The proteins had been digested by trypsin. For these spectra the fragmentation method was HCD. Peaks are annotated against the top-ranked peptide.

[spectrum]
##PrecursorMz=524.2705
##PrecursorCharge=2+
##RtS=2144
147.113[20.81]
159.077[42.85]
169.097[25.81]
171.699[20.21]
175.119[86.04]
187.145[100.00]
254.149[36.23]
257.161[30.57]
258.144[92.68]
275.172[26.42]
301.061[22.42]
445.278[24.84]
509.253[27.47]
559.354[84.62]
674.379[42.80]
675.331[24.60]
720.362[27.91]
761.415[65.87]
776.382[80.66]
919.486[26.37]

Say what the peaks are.
147.11 [y1], 275.17 [y2], 445.28 [y4], 675.33 [y6], 776.38 [y7], 159.08 [b2], 257.16 [y2-H2O], 258.14 [y2-NH3], 254.15 [b3-H2O]

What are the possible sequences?
1) GTLTDDGIQK (99%)